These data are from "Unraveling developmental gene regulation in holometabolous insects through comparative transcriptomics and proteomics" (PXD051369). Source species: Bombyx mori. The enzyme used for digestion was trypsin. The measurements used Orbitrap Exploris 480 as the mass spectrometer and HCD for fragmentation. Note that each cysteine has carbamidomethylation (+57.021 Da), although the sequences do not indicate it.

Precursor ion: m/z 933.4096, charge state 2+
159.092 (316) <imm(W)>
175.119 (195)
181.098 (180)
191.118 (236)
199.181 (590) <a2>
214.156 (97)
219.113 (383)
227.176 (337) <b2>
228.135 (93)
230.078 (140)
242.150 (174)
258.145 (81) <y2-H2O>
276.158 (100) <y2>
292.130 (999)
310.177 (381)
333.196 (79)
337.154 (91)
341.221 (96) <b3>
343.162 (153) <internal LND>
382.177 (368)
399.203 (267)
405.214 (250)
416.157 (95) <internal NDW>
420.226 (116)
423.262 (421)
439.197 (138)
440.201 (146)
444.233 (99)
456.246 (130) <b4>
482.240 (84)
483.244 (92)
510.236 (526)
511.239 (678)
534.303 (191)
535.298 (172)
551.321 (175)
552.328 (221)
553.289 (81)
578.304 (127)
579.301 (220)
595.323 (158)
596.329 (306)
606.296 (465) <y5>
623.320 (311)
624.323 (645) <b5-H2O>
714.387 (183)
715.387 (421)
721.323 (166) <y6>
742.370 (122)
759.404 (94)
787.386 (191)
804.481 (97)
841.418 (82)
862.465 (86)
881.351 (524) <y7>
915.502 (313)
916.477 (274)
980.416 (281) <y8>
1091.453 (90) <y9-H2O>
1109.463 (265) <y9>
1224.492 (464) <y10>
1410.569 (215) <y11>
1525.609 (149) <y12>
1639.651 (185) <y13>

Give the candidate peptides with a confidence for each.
{"ILNDWDEVCDGCIEK": 0.99}

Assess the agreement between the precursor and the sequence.
Against the calculated m/z of 933.4059, the error is +4.0 ppm.

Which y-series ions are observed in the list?
y2, y5, y6, y7, y8, y9, y10, y11, y12 and y13.

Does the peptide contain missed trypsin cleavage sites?
Zero.

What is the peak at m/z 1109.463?
The ion at m/z 1109.463 is y9, corresponding to the last 9 residues (EVCDGCIEK), charge 1+.